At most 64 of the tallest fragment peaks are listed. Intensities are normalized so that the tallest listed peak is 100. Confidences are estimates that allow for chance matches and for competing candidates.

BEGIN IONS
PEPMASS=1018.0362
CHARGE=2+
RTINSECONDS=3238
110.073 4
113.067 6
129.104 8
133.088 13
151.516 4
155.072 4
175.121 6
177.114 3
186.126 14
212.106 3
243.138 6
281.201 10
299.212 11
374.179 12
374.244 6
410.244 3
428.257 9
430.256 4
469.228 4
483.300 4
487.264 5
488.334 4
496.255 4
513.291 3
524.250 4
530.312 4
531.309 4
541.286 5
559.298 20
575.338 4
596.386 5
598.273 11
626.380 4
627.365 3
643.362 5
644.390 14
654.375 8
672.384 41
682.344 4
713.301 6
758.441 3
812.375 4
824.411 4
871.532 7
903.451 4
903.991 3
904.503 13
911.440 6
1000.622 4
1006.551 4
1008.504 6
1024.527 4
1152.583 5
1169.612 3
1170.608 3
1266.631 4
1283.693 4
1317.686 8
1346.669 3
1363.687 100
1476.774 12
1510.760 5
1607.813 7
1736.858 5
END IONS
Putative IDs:
#1 GKIEMLPNGAIVVDEYMR	99%
Mods: none; Elemental formula: C89H147N23O27S2; Calculated mass: 2034.0278 Da; Mass error: +14.7 ppm; Backbone bonds with an ion: 14 of 17; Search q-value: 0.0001; Observed mass: 2034.058 Da
Annotated peaks: 175.12 y1; 186.13 b2; 212.11 PN internal; 243.14 IE internal; 281.20 b3-H2O; 299.21 b3; 374.18 IEM internal; 410.24 b4-H2O; 428.26 b4; 469.23 y3; 487.26 IEML internal; 541.29 b5-H2O; 559.30 b5; 598.27 y4; 644.39 a6; 654.38 b6-H2O; 672.38 b6; 682.34 y12²⁺; 713.30 y5; 812.38 y6; 911.44 y7; 1024.53 y8; 1152.58 y10; 1266.63 y11; 1346.67 y12-NH3; 1363.69 y12; 1476.77 y13; 1607.81 y14; 1736.86 y15

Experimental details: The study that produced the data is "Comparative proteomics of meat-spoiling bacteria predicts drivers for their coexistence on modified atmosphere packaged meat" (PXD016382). Enzymatic digestion was performed using trypsin. Setup: Q Exactive HF-X, HCD.